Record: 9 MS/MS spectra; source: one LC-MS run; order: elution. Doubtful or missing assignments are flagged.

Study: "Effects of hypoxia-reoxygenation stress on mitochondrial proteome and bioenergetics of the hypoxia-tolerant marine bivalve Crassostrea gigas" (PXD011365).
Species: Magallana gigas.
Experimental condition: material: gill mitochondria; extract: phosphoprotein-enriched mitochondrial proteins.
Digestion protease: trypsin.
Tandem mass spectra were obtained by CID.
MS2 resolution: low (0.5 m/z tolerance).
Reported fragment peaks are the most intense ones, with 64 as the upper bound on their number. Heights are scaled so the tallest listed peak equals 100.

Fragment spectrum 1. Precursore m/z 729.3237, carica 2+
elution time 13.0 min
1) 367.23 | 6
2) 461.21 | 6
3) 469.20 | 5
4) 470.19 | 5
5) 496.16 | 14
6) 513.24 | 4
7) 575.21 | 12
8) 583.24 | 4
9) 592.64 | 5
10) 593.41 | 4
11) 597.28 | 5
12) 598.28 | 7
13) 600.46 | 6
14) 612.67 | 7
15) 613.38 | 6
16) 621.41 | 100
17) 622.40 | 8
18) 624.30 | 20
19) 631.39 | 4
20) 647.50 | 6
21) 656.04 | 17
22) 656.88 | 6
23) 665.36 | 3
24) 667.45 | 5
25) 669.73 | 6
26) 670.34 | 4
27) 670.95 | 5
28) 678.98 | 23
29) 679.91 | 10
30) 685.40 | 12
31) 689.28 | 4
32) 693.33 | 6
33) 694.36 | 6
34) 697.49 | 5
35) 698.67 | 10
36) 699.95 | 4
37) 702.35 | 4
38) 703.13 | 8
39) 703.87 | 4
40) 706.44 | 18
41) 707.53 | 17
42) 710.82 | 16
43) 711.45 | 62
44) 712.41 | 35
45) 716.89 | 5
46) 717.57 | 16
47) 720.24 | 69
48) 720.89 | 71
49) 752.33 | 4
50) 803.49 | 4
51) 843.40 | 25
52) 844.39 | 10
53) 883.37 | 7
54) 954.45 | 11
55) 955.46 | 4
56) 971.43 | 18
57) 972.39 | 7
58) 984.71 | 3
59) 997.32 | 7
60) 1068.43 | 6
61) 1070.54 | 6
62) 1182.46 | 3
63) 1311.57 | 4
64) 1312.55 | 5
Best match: TN(deam)GNVQHMNANEK
Confidence in the match: 95%
Lower-ranked matches: none close
Intensity explained: 44%
Bonds covered: 11 of 12
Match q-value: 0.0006
Precursor neutral mass: 1456.633 Da
Fragment assignments:
y4 461.21
b5-H2O 469.20
y5 575.21
b6-H2O 597.28
b6-NH3 598.28
y11^2+ 621.41
y12^2+ 678.98
y6-NH3 689.28
y6 706.44
p-H2O^2+ 720.24
b7 752.33
y7 843.40
y7 isotope 844.39
b8 883.37
y8-NH3 954.45
y8-NH3 isotope 955.46
y8 971.43
y8 isotope 972.39
b9 997.32
b10 1068.43
y9 1070.54
b11 1182.46
b12 1311.57

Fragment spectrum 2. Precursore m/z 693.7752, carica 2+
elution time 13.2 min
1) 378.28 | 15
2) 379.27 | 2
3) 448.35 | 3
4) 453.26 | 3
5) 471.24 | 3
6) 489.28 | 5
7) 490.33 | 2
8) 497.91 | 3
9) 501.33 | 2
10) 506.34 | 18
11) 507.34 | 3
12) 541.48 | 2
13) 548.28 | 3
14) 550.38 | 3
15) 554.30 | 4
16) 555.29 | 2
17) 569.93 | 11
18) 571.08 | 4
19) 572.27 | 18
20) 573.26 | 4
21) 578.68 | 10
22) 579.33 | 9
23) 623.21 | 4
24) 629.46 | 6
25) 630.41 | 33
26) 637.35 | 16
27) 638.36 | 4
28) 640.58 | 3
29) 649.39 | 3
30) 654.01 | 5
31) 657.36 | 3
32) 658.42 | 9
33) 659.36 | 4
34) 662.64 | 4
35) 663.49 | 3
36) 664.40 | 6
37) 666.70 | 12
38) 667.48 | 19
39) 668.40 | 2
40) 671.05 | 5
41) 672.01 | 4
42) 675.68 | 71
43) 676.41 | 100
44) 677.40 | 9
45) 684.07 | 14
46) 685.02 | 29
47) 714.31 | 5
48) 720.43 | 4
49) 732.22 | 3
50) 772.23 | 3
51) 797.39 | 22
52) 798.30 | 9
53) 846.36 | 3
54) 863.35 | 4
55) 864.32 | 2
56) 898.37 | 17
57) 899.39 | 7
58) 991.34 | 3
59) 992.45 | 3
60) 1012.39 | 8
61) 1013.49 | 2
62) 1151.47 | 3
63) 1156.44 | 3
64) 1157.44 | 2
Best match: unidentified
Precursor neutral mass: 1385.536 Da

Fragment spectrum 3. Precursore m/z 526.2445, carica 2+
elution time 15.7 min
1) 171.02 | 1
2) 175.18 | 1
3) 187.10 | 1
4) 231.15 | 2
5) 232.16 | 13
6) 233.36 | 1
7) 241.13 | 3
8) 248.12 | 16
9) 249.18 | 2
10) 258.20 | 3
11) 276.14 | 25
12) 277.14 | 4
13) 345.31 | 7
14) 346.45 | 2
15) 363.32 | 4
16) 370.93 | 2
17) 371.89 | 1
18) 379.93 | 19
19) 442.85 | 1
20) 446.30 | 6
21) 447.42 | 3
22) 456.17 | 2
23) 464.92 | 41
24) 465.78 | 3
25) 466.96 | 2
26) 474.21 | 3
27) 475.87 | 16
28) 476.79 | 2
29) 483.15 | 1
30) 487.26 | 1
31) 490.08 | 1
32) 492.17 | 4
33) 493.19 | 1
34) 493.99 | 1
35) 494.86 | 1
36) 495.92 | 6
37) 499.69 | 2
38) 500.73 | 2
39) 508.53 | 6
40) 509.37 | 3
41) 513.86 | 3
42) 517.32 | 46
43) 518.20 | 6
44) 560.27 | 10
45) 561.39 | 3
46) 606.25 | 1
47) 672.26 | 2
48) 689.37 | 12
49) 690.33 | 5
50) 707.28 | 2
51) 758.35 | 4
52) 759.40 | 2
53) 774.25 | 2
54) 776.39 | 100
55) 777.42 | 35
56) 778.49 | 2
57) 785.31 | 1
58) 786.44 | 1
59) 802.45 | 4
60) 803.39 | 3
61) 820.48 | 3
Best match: TC(pam)SENTIGR
Confidence in the match: 90%
Lower-ranked matches: none close
Intensity explained: 70%
Bonds covered: 6 of 8
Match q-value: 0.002
Precursor neutral mass: 1050.474 Da
Fragment assignments:
y2 232.16
a2 248.12
b2-H2O 258.20
b2 276.14
y7-H2O^2+ 379.93
y4 446.30
b4-H2O 474.21
y8^2+ 475.87
b4 492.17
b4 isotope 493.19
p-H2O^2+ 517.32
y5 560.27
y5 isotope 561.39
y6 689.37
y7-H2O 758.35
y7 776.39
y7 isotope 777.42
b7-H2O 802.45
b7 820.48

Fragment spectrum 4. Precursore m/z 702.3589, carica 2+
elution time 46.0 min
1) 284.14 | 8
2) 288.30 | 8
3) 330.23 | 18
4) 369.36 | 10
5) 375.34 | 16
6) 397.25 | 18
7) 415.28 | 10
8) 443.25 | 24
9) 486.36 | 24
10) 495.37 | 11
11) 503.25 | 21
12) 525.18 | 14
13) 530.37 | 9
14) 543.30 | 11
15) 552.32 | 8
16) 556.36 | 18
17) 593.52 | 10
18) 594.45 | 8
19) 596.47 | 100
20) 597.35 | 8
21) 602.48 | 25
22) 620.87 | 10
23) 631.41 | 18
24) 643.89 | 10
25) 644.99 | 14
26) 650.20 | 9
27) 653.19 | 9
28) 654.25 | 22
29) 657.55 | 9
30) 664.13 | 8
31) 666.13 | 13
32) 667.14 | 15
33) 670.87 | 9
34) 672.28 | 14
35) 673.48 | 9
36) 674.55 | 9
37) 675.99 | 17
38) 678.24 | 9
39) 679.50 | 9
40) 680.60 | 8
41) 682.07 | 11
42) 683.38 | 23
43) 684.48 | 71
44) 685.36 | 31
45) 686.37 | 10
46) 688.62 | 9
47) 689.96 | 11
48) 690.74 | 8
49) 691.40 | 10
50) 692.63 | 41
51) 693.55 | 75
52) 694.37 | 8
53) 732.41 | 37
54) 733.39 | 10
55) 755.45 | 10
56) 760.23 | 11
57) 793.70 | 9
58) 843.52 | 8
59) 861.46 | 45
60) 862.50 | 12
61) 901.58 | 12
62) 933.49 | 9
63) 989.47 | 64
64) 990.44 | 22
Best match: E(me)GTIQETQQSLR
Confidence in the match: 85%
Lower-ranked matches: none close
Intensity explained: 39%
Bonds covered: 8 of 11
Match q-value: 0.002
Protein's organism: Magallana gigas
Precursor neutral mass: 1402.703 Da
Fragment assignments:
b3-H2O 284.14
y2 288.30
y3 375.34
b4-H2O 397.25
b4 415.28
y8^2+ 495.37
y4 503.25
b5-H2O 525.18
b5 543.30
y10^2+ 602.48
y5 631.41
b6 672.28
p-H2O^2+ 693.55
y6 732.41
y6 isotope 733.39
b7-H2O 755.45
y7 861.46
y7 isotope 862.50
y8 989.47
y8 isotope 990.44

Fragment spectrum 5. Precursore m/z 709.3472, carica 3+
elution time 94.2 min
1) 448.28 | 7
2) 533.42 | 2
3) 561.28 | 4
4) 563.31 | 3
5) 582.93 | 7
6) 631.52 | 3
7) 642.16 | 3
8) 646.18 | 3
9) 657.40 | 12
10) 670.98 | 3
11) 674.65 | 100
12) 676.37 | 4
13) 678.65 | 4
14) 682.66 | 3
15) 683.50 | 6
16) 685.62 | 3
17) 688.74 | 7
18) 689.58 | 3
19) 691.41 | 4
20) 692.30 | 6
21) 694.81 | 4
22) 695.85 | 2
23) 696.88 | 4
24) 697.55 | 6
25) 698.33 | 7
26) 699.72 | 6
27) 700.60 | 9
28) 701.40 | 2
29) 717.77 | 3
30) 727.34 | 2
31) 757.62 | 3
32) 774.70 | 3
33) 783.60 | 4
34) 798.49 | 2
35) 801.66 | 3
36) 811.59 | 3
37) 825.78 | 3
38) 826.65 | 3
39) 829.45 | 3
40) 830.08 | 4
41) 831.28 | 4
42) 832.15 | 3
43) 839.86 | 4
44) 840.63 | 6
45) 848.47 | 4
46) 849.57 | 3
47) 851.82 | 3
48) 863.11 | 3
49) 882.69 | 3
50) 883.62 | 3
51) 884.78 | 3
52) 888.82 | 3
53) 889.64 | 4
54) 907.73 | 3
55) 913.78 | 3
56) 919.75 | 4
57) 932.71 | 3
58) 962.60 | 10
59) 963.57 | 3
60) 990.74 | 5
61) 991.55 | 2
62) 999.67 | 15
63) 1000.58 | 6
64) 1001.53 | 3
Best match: unidentified
Precursor neutral mass: 2125.020 Da

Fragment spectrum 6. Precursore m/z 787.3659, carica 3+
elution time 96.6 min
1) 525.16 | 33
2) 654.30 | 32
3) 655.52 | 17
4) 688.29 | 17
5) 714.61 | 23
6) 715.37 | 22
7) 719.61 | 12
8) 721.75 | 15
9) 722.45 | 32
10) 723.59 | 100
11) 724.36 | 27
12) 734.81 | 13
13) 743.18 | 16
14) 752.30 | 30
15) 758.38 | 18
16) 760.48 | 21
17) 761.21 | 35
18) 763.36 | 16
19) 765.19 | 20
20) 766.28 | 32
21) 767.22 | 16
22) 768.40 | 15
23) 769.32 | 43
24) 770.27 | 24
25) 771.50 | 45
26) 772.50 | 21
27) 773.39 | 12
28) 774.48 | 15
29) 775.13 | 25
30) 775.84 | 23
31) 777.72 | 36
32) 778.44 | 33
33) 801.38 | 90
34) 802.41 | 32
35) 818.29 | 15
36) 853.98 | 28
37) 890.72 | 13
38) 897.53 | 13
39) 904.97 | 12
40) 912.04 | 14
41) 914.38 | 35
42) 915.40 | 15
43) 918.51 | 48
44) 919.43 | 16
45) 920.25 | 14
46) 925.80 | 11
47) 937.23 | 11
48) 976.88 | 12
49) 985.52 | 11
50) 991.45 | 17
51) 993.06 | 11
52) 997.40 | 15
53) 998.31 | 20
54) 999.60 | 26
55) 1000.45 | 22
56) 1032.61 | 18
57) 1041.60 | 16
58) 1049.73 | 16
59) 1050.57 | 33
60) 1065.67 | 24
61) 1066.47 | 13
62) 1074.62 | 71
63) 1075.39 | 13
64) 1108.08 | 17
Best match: VLN(deam)SNKEEESEDAIFEYTNK
Confidence in the match: 45%
Lower-ranked matches: VLNSN(deam)KEEESEDAIFEYTNK (confidence 40%)
Precursor neutral mass: 2359.076 Da
Fragment assignments (best match):
y4 525.16
y5 654.30
b12^2+ 688.29
y12^2+ or b13^2+ 723.59
y6 801.38
y6 isotope 802.41
b15^2+ 853.98
y7 914.38
b16^2+ 918.51
y8 985.52
b18^2+ 1050.57
y18^2+ 1074.62

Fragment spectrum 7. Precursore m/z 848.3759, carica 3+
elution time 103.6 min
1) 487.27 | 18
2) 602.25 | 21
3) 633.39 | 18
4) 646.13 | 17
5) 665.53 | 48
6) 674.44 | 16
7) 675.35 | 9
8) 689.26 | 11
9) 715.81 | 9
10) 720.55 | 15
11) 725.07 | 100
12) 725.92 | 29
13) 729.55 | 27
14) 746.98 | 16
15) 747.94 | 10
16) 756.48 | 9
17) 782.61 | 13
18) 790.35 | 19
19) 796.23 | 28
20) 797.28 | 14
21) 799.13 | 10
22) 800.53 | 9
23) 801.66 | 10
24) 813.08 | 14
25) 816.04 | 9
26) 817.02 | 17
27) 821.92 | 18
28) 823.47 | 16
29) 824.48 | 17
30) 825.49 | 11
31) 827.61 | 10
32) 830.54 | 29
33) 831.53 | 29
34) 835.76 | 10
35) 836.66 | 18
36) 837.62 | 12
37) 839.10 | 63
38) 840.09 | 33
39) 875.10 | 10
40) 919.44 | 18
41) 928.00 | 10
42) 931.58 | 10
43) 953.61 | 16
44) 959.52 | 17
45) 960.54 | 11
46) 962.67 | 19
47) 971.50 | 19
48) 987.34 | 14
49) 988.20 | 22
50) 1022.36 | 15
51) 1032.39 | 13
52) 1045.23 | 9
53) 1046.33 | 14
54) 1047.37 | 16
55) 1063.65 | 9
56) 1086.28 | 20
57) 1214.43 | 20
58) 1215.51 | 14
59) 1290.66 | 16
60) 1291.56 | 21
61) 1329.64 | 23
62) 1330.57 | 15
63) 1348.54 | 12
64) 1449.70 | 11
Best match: no peptide assigned
Precursor neutral mass: 2542.106 Da

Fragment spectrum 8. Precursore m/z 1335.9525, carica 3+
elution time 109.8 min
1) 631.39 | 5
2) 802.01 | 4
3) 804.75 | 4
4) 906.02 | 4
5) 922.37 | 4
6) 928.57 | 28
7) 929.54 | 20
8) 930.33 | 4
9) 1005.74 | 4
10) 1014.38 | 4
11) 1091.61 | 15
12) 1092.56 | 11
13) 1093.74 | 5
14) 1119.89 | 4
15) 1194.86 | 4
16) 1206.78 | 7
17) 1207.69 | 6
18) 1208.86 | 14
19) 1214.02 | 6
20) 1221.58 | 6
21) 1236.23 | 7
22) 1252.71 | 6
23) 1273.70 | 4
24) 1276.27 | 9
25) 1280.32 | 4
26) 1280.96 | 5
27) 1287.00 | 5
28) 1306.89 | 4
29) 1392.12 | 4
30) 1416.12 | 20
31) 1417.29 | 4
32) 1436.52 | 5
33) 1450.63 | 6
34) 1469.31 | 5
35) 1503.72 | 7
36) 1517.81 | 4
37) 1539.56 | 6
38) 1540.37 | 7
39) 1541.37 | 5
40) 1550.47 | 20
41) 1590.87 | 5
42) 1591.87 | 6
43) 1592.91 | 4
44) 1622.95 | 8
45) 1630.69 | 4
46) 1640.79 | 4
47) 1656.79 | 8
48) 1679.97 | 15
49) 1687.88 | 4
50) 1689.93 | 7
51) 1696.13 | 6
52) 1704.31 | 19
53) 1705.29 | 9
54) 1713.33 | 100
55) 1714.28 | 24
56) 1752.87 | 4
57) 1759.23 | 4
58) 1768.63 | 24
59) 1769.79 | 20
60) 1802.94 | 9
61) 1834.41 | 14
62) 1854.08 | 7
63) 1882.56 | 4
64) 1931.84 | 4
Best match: unknown
Precursor neutral mass: 4004.836 Da

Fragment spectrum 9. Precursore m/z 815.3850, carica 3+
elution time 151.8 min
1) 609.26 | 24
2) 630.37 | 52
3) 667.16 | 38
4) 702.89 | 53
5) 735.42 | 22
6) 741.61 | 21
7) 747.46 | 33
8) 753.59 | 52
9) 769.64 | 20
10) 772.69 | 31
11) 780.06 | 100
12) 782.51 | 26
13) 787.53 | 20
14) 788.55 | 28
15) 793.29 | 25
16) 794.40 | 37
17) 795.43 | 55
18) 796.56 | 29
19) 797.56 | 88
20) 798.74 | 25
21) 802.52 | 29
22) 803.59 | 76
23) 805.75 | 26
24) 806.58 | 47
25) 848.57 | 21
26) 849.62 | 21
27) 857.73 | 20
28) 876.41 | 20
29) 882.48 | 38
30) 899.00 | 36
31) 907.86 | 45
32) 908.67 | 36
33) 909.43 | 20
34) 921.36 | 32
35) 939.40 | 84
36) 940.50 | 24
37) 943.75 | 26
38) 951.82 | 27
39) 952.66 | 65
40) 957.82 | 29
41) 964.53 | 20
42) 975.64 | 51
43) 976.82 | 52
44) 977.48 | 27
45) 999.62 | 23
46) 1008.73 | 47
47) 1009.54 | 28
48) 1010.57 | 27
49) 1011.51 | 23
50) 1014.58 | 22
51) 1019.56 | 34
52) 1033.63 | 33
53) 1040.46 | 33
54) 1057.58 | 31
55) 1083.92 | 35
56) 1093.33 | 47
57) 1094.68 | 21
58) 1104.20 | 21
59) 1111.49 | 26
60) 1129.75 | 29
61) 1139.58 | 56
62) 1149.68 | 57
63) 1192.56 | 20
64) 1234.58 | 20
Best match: VSC(pam)LGVTEDGMAVATGSWDSFLK
Confidence in the match: 70%
Lower-ranked matches: none close
Precursor neutral mass: 2443.133 Da
Fragment assignments:
y5 609.26
b6 630.37
b14^2+ 702.89
y14^2+ 735.42
b15^2+ 753.59
y6 795.43
y6 isotope 796.56
y16^2+ 857.73
y7 882.48
y17^2+ 907.86
y8 939.40
y8 isotope 940.50
y18^2+ 957.82
b20^2+ 1019.56
y9 1040.46
b21^2+ 1093.33
y10 1111.49
y21^2+ 1129.75
b22^2+ 1149.68
b12 1234.58